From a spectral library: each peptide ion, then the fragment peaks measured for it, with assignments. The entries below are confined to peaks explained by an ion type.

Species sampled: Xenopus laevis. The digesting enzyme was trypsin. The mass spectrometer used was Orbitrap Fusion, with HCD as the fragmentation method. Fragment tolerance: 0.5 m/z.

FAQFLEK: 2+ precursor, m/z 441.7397
129.14; 72% (y1-H2O)
147.12; 61% (y1)
191.16; 100% (a2)
219.11; 35% (b2)
258.12; 65% (y2-H2O)
276.11; 48% (y2)
347.12; 45% (b3)
368.14; 40% (y6^2)
389.19; 40% (y3)
518.21; 16% (y4-H2O)
536.24; 33% (y4)
647.35; 57% (y5-NH3)
664.37; 34% (y5)
735.34; 52% (y6)
736.33; 41% (b6)
Conf.: very strong

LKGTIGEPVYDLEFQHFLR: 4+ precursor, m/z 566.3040
136.07; 33% (Imm-Y)
175.11; 38% (y1)
201.10; 16% (b4^2)
435.22; 12% (y3)
522.18; 26% (y12^3)
572.31; 21% (y4)
621.69; 67% (y15^3)
659.42; 60% (b17^3)
684.52; 54% (y10^2)
700.32; 28% (y5)
733.84; 24% (y11^2)
847.38; 27% (y6)
932.10; 100% (y15^2)
976.42; 15% (y7)
977.49; 11% (y7 13C)
1089.55; 5% (y8)
1204.42; 6% (y9)
1367.59; 8% (y10)
Conf.: very strong

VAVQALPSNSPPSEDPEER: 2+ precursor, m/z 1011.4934
171.13; 4% (b2)
175.06; 10% (y1)
270.18; 6% (b3)
287.17; 4% (y2-NH3)
370.23; 24% (a4)
398.25; 6% (b4)
469.26; 23% (b5)
530.22; 41% (y4)
531.27; 9% (y4 13C)
582.28; 10% (b6)
627.20; 4% (y5-H2O)
777.48; 4% (y14^2)
958.36; 6% (y8)
1002.18; 8% (precursor-H2O^2)
1055.38; 27% (y9)
1056.53; 13% (y9 13C)
1142.47; 9% (y10)
1143.43; 5% (y10 13C)
1423.59; 5% (y13-NH3)
1424.52; 4% (y13-NH3 13C)
1440.59; 100% (y13)
1441.60; 57% (y13 13C)
1553.73; 7% (y14)
1554.80; 6% (y14 13C)
Conf.: very strong

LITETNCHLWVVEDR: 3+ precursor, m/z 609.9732
159.13; 35% (Imm-W)
175.07; 39% (y1)
199.14; 100% (a2)
227.17; 26% (b2)
290.12; 25% (y2)
419.20; 26% (y3)
518.37; 30% (y4 or y8-H2O^2)
527.36; 13% (y8^2)
617.36; 26% (y5)
686.36; 44% (y11^2)
792.55; 21% (y13-H2O^2)
801.47; 82% (y13^2)
803.33; 49% (y6)
804.45; 22% (y6 13C)
916.54; 21% (y7)
917.52; 15% (y7 13C)
1036.56; 19% (y8-NH3)
1053.54; 16% (y8)
1054.49; 8% (y8 13C)
1156.62; 9% (y9)
1157.58; 6% (y9 13C)
1371.74; 8% (y11)
Conf.: very strong